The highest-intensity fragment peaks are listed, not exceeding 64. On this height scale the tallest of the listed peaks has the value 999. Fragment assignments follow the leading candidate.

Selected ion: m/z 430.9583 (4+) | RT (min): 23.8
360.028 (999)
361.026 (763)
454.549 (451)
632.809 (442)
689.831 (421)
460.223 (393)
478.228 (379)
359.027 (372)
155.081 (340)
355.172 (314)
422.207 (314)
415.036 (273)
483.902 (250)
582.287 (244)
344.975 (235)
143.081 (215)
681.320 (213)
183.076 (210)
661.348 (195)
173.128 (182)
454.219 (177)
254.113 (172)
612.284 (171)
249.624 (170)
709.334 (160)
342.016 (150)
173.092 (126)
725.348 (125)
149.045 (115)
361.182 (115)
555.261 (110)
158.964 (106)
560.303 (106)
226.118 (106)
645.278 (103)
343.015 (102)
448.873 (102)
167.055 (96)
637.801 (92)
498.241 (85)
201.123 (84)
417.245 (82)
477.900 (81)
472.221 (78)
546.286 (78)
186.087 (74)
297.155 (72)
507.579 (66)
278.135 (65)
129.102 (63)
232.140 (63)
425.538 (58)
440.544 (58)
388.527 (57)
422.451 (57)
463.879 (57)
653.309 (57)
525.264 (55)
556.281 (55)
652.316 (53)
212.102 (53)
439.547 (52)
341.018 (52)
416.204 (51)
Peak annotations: y2 +E[Carbamidomethyl]R (361.182) | y3 +H (498.241) | y3^2 (249.624) | y4 +G (555.261) | y4^2 (278.135) | y5 +G (612.284) | y6 +P (709.334) | y6^2 (355.172) | y9^2 +RPS (525.264) | y10^2 +N (582.287) | y10^3 (388.527) | y11^2 +T (632.809) | y11^3 (422.207) | y12^2 +N (689.831) | y12^3 (460.223) | y13^2 +A (725.348) | y13^3 (483.902) | y14^3 +A (507.579) | b14^3 (454.219) | y12-NH3^2 (681.320) | b2-H2O (183.076) | b3-H2O (254.113) | a2 (173.092) | internal PGG (212.102)
Best candidate: EAAANTNRPSPGGHE[Carbamidomethyl]R (60%); EAAANTNRPSPGGH[Carbamidomethyl]ER (5%)
Same sequence; the site is what is uncertain.
Observed mass: 1719.804 Da

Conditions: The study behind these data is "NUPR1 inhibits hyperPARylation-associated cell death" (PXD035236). The sample originates from Homo sapiens. Experimental condition: strain: MiaPaCa-2; material: cell lysate immunoprecipitate; genotype: GFP-NUPR1 overexpression; treatment: control (complete DMEM); time: 24 h; extract: anti-GFP immunoprecipitation (GFP-Trap). Proteins were proteolysed with trypsin. The peptide ions were fragmented by HCD; the mass spectrometer was Q Exactive Plus.